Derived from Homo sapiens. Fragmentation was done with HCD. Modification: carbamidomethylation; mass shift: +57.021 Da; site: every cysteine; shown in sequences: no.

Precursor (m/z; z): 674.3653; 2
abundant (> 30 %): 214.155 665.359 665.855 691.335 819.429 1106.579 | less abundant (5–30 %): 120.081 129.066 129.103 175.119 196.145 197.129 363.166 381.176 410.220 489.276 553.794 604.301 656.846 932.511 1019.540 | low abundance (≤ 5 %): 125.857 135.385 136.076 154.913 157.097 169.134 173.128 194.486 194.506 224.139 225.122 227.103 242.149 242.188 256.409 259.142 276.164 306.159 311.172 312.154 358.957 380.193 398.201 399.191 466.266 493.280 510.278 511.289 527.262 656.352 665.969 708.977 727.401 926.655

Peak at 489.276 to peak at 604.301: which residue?
The gap is 115.025, which matches aspartate (D), residue mass 115.027.

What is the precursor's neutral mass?
Neutral mass = 2 × (m/z − 1.00728) = 1346.716 Da.

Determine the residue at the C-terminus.
R, arginine.

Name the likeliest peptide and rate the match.
QISSIKSDNVTR
Certainty: secure

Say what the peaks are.
175.119 -> y1, 276.164 -> y2, 489.276 -> y4, 604.301 -> y5, 691.335 -> y6, 819.429 -> y7, 410.220 -> y7++, 932.511 -> y8, 1019.540 -> y9, 510.278 -> y9++, 1106.579 -> y10, 553.794 -> y10++, 242.149 -> b2, 259.142 -> y2-NH3, 224.139 -> b2-H2O, 225.122 -> b2-NH3, 311.172 -> b3-H2O, 312.154 -> b3-NH3, 398.201 -> b4-H2O, 399.191 -> b4-NH3, 511.289 -> b5-H2O, 727.401 -> b7-NH3, 214.155 -> a2, 665.359 -> precursor-H2O++, 665.855 -> precursor-NH3++

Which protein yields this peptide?
Omega-amidase NIT2 (NIT2, Q9NQR4), residues 12 to 23.

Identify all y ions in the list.
y1, y2, y4, y5, y6, y7, y8, y9 and y10.

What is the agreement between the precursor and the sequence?
Referenced to the computed m/z of 674.3650, the error is +0.5 ppm.